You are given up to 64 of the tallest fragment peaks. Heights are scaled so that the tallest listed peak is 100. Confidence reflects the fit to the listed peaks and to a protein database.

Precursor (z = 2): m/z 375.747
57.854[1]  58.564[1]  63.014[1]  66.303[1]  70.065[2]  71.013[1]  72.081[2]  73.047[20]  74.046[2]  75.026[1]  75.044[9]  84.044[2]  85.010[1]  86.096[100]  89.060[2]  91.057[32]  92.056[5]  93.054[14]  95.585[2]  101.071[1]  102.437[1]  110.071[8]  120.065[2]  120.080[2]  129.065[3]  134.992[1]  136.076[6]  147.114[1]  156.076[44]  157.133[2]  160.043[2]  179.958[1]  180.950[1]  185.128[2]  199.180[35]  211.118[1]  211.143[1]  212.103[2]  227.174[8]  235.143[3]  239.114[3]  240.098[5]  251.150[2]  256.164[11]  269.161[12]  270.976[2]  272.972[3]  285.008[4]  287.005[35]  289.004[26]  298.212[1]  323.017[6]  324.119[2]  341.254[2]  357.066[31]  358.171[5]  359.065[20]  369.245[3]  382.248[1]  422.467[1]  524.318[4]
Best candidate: LLAAILH
Estimated confidence: 80%
Other contenders: ILAAILH, probability 10%
Fragment matches (first sequence):
y1	156.08
y2	269.16
y3	382.25
y5	524.32
b2	227.17
b3	298.21
b4	369.25
y2-18	251.15
a2	199.18
a4	341.25
int LA-28	157.13
int LA	185.13
int LAA	256.16
immonium L/I	86.10
immonium H	110.07

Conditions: Biological source: Mus musculus. Sample details: strain: C57BL/6J; material: testis; time: 8 weeks of age; extract: calmodulin immunoprecipitation eluate. Protease for the digest: trypsin. Instrument used: Q Exactive HF. The peak lists were processed by MaxQuant, which moves fragments of known charge to their 1+ m/z.